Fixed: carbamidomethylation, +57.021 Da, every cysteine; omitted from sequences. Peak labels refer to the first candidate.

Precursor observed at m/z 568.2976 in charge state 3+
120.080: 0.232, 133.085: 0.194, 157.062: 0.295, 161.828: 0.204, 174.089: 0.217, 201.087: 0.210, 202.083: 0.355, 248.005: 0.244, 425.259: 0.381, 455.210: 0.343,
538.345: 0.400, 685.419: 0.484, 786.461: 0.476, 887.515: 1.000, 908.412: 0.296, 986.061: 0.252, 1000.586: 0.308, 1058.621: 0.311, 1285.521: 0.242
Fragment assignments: 120.08 -> immonium F; 174.09 -> a2; 202.08 -> b2; 425.26 -> y3; 538.35 -> y4; 685.42 -> y5; 786.46 -> y6; 887.52 -> y7; 1000.59 -> y8
Possible sequences:
* SNSDIEGLTTFIIHR, 99%
Modifications: none
Chemical formula: C74H119N21O25
Monoisotopic mass: 1701.8686 Da
Matched intensity: 60%
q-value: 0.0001
Species: Trichoplusia ni
Order taken from the database: S1-N2, S3-G7, I13-R15

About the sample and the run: The study's record names Spodoptera frugiperda and Trichoplusia ni. Conditions of this sample: strain: High Five; material: cells; extract: tryptic peptides, high pH reversed-phase prefractionated; method: MaxQuant Andromeda peak list, HCD FTMS. Cleaved with trypsin. Peaks come from MaxQuant's processed lists, in which most multiply charged fragments are given as 1+.